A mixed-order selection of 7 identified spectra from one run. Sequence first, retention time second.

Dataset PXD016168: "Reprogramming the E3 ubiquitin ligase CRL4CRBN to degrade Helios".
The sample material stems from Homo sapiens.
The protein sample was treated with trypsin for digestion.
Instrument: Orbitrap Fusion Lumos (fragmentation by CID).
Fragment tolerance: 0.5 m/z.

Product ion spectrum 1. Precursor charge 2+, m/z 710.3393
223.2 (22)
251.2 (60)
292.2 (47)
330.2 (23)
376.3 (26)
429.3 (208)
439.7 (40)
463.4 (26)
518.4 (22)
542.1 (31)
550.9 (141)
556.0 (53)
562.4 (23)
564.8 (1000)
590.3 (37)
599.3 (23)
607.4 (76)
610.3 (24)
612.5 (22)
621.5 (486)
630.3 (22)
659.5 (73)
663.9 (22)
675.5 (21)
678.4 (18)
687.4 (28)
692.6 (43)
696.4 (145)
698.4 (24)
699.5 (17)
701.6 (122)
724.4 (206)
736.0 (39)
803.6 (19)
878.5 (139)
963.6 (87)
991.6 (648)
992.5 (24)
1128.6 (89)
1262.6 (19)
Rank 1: (tmt)-GYC(cam)NPGIHLC(cam)
Probability: 99%
Peak annotations: 292.2 (y(2)), 429.3 (y(3)), 564.8 (b(8)^2+), 599.3 (y(5)), 610.3 (b(3)), 621.5 (b(9)^2+), 678.4 (y(6)-H2O), 696.4 (y(6)), 701.6 (precursor-H2O^2+), 724.4 (b(4)), 878.5 (b(6)), 963.6 (a(7)), 991.6 (b(7)), 992.5 (b(7) isotope), 1128.6 (b(8))
RT: 64.9 min

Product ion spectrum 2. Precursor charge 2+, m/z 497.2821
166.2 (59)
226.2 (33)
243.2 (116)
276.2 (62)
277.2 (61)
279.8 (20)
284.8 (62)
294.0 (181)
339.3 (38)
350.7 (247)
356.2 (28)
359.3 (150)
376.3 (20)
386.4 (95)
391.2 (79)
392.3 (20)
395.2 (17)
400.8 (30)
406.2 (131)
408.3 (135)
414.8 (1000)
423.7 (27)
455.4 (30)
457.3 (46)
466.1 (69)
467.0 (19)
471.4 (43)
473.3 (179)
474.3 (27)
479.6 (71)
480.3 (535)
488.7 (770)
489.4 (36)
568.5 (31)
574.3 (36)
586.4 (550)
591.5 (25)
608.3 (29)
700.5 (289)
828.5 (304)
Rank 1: (tmt)-GVSINQF
Probability: 99%
Peak annotations: 166.2 (y(1)), 276.2 (y(2)-H2O), 386.4 (b(2)), 391.2 (y(3)-NH3), 392.3 (y(3)-NH3 isotope), 408.3 (y(3)), 455.4 (b(3)-H2O), 473.3 (b(3)), 474.3 (b(3) isotope), 488.7 (precursor-H2O^2+), 568.5 (b(4)-H2O), 586.4 (b(4)), 608.3 (y(5)), 700.5 (b(5)), 828.5 (b(6))
RT: 101.4 min

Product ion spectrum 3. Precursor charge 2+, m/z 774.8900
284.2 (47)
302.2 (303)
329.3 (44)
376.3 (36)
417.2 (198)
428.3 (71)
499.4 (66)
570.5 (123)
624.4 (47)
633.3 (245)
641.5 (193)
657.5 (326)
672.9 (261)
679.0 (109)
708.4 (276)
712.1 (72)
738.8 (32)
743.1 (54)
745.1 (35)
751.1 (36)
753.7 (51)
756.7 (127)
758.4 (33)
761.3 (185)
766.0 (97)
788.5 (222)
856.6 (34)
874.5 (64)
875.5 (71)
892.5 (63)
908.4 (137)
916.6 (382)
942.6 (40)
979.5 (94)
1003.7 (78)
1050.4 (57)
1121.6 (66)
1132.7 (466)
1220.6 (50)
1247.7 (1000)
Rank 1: (tmt)-VVAAAFQSEDPAD
Probability: 99%
Peak annotations: 284.2 (y(3)-H2O), 302.2 (y(3)), 329.3 (b(1)), 417.2 (y(4)), 428.3 (b(2)), 499.4 (b(3)), 570.5 (b(4)), 633.3 (y(6)), 641.5 (b(5)), 761.3 (y(7)), 766.0 (precursor-H2O^2+), 788.5 (b(6)), 908.4 (y(8)), 916.6 (b(7)), 979.5 (y(9)), 1003.7 (b(8)), 1050.4 (y(10)), 1121.6 (y(11)), 1132.7 (b(9)), 1220.6 (y(12)), 1247.7 (b(10))
RT: 111.0 min

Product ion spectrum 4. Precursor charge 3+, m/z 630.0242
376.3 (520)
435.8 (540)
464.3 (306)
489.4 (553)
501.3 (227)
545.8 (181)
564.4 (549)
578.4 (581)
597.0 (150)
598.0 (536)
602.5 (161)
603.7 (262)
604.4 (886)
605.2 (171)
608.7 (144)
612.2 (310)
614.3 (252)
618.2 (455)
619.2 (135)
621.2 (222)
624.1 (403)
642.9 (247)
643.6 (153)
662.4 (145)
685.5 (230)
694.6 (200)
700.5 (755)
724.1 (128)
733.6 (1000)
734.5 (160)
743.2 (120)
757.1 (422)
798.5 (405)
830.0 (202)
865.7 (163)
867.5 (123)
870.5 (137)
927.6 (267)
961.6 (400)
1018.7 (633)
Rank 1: (tmt)-SIAPSIYGHEDIK(tmt)
Probability: 99%
Peak annotations: 376.3 (y(1)), 435.8 (y(5)^2+), 464.3 (y(6)^2+), 489.4 (y(2)), 501.3 (b(3)), 545.8 (y(7)^2+), 578.4 (b(9)^2+), 602.5 (y(8)^2+), 604.4 (y(3)), 624.1 (precursor-H2O^3+), 642.9 (b(10)^2+), 685.5 (b(5) or y(10)-H2O^2+), 694.6 (y(10)^2+), 700.5 (b(11)^2+), 733.6 (y(4)), 734.5 (y(4) isotope), 757.1 (b(12)^2+), 798.5 (b(6)), 870.5 (y(5)), 927.6 (y(6)), 961.6 (b(7)), 1018.7 (b(8))
RT: 80.0 min

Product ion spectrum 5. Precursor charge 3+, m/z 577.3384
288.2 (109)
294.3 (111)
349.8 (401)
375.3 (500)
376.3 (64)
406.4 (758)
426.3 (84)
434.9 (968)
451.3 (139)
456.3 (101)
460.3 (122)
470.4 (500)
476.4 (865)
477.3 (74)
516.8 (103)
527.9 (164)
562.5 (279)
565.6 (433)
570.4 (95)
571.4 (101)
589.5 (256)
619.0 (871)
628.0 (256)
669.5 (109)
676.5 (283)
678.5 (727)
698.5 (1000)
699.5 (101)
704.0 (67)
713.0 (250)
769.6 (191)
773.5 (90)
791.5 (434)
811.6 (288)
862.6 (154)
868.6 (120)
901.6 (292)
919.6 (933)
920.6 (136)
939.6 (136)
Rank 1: (tmt)-ILNQLGADSLTSLR
Probability: 99%
Peak annotations: 288.2 (y(2)), 375.3 (y(3)), 376.3 (y(3) isotope), 451.3 (y(9)-H2O^2+), 456.3 (b(2)), 460.3 (y(9)^2+), 470.4 (b(7)^2+), 476.4 (y(4)), 477.3 (y(4) isotope), 516.8 (y(10)^2+), 527.9 (b(8)^2+), 562.5 (b(9)-H2O^2+), 570.4 (b(3)), 589.5 (y(5)), 619.0 (b(10)-H2O^2+), 628.0 (b(10)^2+), 669.5 (b(11)-H2O^2+), 676.5 (y(6)), 678.5 (b(11)^2+), 698.5 (b(4)), 699.5 (b(4) isotope), 713.0 (b(12)-H2O^2+), 769.6 (b(13)-H2O^2+), 773.5 (y(7)-H2O), 791.5 (y(7)), 811.6 (b(5)), 862.6 (y(8)), 868.6 (b(6)), 901.6 (y(9)-H2O), 919.6 (y(9)), 920.6 (y(9) isotope), 939.6 (b(7))
RT: 165.1 min

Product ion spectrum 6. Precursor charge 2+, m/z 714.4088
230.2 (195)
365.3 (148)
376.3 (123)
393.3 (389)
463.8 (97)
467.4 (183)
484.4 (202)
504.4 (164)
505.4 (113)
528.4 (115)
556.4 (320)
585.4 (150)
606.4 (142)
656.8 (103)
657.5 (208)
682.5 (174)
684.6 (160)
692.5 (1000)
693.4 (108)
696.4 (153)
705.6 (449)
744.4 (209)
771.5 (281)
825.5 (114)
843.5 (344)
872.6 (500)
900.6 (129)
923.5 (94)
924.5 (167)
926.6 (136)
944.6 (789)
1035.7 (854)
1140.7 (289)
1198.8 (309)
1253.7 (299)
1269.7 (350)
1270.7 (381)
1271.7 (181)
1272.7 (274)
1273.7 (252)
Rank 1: (tmt)-YYTSVTPVLR
Probability: 99%
Peak annotations: 365.3 (a(1)), 393.3 (b(1)), 467.4 (y(4)-NH3), 484.4 (y(4)), 528.4 (a(2)), 556.4 (b(2)), 585.4 (y(5)), 657.5 (b(3)), 684.6 (y(6)), 705.6 (precursor-H2O^2+), 744.4 (b(4)), 771.5 (y(7)), 825.5 (b(5)-H2O), 843.5 (b(5)), 872.6 (y(8)), 926.6 (b(6)-H2O), 944.6 (b(6)), 1035.7 (y(9)), 1140.7 (b(8)), 1253.7 (b(9))
RT: 95.5 min

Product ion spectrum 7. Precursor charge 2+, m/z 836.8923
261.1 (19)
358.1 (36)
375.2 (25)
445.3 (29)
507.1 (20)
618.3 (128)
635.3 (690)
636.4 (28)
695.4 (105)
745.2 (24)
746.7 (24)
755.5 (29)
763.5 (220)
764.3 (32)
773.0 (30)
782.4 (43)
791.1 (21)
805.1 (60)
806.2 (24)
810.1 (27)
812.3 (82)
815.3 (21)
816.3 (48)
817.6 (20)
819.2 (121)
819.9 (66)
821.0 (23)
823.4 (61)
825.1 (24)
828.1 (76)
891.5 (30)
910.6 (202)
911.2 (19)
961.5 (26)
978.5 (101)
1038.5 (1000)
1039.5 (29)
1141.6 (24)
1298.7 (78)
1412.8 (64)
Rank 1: (tmt)-QSSYSQQPYNNQ
Probability: 99%
Peak annotations: 261.1 (y(2)), 375.2 (y(3)), 445.3 (b(2)), 618.3 (y(5)-NH3), 635.3 (y(5)), 636.4 (y(5) isotope), 695.4 (b(4)), 763.5 (y(6)), 782.4 (b(5)), 828.1 (precursor-H2O^2+), 891.5 (y(7)), 910.6 (b(6)), 961.5 (y(8)-NH3), 978.5 (y(8)), 1038.5 (b(7)), 1039.5 (b(7) isotope), 1141.6 (y(9)), 1298.7 (b(9)), 1412.8 (b(10))
RT: 21.6 min